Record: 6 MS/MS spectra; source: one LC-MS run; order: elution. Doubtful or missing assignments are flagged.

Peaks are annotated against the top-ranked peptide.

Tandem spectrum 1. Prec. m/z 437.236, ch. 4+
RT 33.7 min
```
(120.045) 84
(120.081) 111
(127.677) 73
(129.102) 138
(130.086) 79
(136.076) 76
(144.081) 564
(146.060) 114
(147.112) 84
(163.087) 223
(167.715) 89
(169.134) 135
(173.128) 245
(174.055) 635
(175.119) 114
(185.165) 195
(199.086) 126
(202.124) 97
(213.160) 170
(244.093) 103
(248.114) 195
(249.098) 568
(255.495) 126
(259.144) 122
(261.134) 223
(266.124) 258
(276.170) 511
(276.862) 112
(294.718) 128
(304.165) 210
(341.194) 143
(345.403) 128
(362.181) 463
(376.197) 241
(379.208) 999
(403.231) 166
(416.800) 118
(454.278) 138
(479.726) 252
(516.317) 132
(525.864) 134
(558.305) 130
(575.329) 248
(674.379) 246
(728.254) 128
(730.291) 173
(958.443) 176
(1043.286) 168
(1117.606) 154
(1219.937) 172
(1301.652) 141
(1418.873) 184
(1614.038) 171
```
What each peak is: 129.10 y1-H2O; 130.09 y1-NH3; 147.11 y1; 248.11 b2-H2O; 249.10 b2-NH3; 266.12 b2; 341.19 y3; 362.18 b3-NH3; 379.21 b3; 454.28 y4; 479.73 y8^2; 558.31 b5-NH3; 575.33 b5; 958.44 y8
Interpretation: QHIPVLVNENM(ox)IGHK via the M+1 peak
Posterior probability: 0.99
Modifications: oxidation on M11
Species: Candidatus Thiodictyon
Residues the ladder does not order: Q1-H2, P4-V5, L6-V7, N8-M11, G13-H14

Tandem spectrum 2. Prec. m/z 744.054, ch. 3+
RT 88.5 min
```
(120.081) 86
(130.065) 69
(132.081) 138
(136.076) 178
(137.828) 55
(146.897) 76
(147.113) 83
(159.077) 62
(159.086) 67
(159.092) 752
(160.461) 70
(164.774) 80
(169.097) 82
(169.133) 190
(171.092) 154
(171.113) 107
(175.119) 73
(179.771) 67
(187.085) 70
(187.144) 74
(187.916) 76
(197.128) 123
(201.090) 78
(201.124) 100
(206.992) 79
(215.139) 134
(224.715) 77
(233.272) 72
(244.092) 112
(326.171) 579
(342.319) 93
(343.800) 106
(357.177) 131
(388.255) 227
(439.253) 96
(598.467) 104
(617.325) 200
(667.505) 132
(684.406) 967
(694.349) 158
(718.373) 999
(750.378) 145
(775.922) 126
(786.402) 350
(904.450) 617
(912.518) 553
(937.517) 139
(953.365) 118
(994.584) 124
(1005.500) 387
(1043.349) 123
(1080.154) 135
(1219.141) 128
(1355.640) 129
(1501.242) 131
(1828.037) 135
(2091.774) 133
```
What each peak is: 147.11 y1; 159.09 W immonium; 171.11 b2; 244.09 internal GAD; 326.17 internal PVE; 357.18 b4; 388.26 y4; 439.25 internal LPVE; 617.33 y6; 718.37 y7; 786.40 b8; 904.45 y8; 1005.50 y9
Interpretation: LGADQSTLPVELTWTNDAGIK via the M+1 peak
Posterior probability: 0.90
Modifications: none
Species: Candidatus Thiodictyon
Residues the ladder does not order: L1-G2, A3-D4, Q5-L8, P9-L12, N16-D17, A18-I20

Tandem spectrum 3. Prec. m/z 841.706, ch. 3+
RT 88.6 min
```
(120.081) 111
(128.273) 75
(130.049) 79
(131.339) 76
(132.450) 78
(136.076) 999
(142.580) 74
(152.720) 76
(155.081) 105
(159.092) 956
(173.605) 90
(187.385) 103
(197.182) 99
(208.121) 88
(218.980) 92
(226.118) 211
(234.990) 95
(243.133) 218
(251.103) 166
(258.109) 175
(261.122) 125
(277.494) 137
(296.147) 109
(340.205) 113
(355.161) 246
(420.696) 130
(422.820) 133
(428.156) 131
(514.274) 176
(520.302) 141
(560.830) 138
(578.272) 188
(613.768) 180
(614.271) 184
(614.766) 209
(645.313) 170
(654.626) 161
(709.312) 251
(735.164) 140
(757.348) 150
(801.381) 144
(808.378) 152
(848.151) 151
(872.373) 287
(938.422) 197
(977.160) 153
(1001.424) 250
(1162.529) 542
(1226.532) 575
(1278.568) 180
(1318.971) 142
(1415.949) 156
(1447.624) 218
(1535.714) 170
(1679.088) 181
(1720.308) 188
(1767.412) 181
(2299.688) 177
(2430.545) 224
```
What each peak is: 136.08 Y immonium; 159.09 W immonium; 251.10 a2; 355.16 y6^2; 514.27 y5-CH4SO; 578.27 y5; 613.77 y10^2; 614.27 y10^2+i; 645.31 y6-CH4SO; 709.31 y6; 808.38 y7-CH4SO; 872.37 y7; 1001.42 y8; 1162.53 y10-CH4SO; 1226.53 y10
Interpretation: DYWGTGGGPLAGYPQEYMAM(ox)ANR via the M+2 peak
Posterior probability: 0.60

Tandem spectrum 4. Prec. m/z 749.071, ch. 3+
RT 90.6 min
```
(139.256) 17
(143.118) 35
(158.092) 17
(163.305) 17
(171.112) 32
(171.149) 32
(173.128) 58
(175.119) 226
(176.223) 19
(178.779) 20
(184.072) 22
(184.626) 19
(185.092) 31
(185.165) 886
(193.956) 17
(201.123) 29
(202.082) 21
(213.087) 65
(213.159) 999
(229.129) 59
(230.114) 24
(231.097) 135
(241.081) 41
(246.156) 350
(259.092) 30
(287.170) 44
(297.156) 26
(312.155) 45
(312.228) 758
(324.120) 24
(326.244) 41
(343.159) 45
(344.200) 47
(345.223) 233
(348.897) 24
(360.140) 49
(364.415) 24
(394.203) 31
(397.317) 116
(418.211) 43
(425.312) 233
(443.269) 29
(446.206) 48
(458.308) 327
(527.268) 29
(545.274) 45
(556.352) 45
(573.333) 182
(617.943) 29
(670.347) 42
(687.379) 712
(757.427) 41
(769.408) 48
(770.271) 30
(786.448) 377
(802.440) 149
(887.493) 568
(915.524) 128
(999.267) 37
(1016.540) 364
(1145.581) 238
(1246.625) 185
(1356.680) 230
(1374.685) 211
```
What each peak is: 143.12 internal GI-CO; 158.09 y1-NH3; 171.11 internal GI; 173.13 internal TV-CO; 175.12 y1; 184.07 internal GSG-H2O; 185.17 a2; 201.12 internal TV; 202.08 internal GSG; 213.09 internal TE-H2O; 213.16 b2; 229.13 y2-NH3; 230.11 internal GAT; 231.10 internal TE; 241.08 internal EE-H2O; 246.16 y2; 259.09 internal EE; 287.17 y5^2; 312.23 b3; 326.24 internal IVI; 343.16 internal NDL; 344.20 internal VIM; 345.22 y3; 360.14 internal TEE; 397.32 a4; 425.31 b4; 458.31 y4; 556.35 b5; 573.33 y5; 670.35 y6-NH3; 687.38 y6; 757.43 b8; 786.45 y7; 887.49 y8; 1016.54 y9; 1145.58 y10; 1246.63 y11; 1356.68 y13-H2O; 1374.69 y13
Interpretation: VIVIMGSGIGATEETVNDLVAR via the M+1 peak
Posterior probability: 0.99
Modifications: none
Species: Candidatus Thiodictyon
Residues the ladder does not order: V1-I2, G6-G8, G10-A11

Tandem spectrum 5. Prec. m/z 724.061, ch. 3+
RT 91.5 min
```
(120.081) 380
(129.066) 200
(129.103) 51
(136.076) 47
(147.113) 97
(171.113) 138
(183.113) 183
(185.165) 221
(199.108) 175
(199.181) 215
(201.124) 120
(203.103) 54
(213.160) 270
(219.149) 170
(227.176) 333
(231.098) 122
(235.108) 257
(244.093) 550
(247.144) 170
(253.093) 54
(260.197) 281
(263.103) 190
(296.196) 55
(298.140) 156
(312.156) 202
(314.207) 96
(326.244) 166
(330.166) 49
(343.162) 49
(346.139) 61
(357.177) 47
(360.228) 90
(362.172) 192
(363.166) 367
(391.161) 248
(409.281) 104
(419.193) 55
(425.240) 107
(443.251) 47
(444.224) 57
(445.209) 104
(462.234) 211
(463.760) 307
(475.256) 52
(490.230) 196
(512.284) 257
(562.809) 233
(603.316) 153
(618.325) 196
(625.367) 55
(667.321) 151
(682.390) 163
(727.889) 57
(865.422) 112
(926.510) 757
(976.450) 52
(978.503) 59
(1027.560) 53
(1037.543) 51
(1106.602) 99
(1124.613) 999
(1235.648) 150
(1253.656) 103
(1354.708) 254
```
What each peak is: 120.08 F immonium; 129.07 b2; 129.10 y1-H2O; 147.11 y1; 171.11 internal GL; 183.11 internal VT-H2O; 185.17 internal VL-CO; 199.11 internal PT; 199.18 internal LL-CO; 201.12 internal VT; 203.10 internal TE-CO; 213.16 internal VL; 219.15 internal FV-CO; 227.18 internal LL; 231.10 internal TE; 235.11 internal DF-CO; 244.09 b3; 247.14 internal FV; 253.09 internal HD; 260.20 y2; 263.10 internal DF; 296.20 internal LVT-H2O; 312.16 internal VTE-H2O; 314.21 internal LVT; 326.24 internal VLL; 330.17 internal VTE; 360.23 internal FVL; 362.17 internal DFV; 363.17 a4; 391.16 b4; 443.25 internal LVTE; 462.23 a5; 463.76 y8^2; 475.26 internal DFVL; 490.23 b5; 512.28 y4; 562.81 y10^2; 603.32 b6; 618.33 y11-H2O^2; 625.37 y5; 667.32 internal PFGLHD; 682.39 y6; 926.51 y8; 1027.56 y9; 1106.60 y10-H2O; 1124.61 y10; 1235.65 y11-H2O; 1253.66 y11; 1354.71 y12
Interpretation: GADFVLLVTEPTPFGLHDLK via the M+1 peak
Posterior probability: 0.99
Modifications: none
Species: Candidatus Thiodictyon
Residues the ladder does not order: G1-A2, L7-V8, P13-F14, H17-D18

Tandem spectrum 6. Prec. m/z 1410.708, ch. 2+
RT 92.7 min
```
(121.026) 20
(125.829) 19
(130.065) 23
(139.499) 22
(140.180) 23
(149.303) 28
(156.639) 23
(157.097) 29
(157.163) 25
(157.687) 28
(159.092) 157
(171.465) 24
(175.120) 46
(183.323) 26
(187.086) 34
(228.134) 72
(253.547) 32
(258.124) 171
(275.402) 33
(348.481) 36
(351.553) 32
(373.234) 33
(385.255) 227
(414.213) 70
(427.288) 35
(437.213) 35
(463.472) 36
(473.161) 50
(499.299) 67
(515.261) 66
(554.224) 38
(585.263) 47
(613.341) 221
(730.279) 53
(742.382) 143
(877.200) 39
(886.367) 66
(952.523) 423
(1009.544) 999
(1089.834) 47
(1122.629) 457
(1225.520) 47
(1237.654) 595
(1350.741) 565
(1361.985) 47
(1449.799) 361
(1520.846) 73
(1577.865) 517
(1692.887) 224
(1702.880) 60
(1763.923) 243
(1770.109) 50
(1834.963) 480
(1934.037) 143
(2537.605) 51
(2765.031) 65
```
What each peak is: 157.10 b2; 159.09 W immonium; 175.12 y1; 228.13 b3; 258.12 internal AW; 385.26 y3; 414.21 b4; 499.30 y4; 613.34 y5; 742.38 y6; 886.37 b9; 952.52 y8; 1009.54 y9; 1122.63 y10; 1225.52 b13-NH3; 1237.65 y11; 1350.74 y12; 1449.80 y13; 1520.85 y14; 1577.87 y15; 1692.89 y16; 1763.92 y17; 1834.96 y18; 1934.04 y19
Interpretation: GVAWEGGNDVAADGAVIDLGPLENNPLR via the M+1 peak
Posterior probability: 0.99
Modifications: none
Species: Candidatus Thiodictyon
Residues the ladder does not order: G1-V2, E5-D9, P21-L22, P26-L27

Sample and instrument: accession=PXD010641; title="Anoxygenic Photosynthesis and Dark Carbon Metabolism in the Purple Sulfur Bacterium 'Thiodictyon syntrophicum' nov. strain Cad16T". The sample was sourced from Candidatus Thiodictyon syntrophicum str. Cad16. Purple sulfur bacterium str. Cad16T cultures were incubated in dialysis bags in the Lake Cadagno chemocline for three months. Samples were taken during day (light) and night (dark) to compare the proteome by label-free quantitative proteomics. Peptides were generated by digestion with trypsin. Run on Q Exactive, fragmented with HCD.